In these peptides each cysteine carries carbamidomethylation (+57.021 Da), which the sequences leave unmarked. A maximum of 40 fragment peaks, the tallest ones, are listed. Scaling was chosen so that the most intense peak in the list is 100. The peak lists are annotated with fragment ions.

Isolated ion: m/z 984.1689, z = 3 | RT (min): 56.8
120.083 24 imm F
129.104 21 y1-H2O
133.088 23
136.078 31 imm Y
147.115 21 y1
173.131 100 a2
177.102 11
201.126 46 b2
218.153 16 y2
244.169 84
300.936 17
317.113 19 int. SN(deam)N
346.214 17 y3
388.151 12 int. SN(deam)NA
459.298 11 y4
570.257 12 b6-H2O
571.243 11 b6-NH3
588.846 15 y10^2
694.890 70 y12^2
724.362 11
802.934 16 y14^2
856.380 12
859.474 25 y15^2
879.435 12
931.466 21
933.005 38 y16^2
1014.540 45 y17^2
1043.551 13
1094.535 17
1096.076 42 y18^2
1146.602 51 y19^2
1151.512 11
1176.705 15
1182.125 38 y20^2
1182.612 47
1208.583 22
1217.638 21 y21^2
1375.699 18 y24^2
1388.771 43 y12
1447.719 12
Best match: SLSN(deam)NAATYYFITDPDGYRIEVIQAK
Confidence in the match: moderate, 70%
Next best: SLSNN(deam)AATYYFITDPDGYRIEVIQAK (very weak, 25%)
Precursor neutral mass: 2949.485 Da

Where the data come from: Sample details: material: bacterial cells; medium: meat simulation medium; time: exponential growth phase. The protease here was trypsin. Instrument: Q Exactive HF-X, HCD.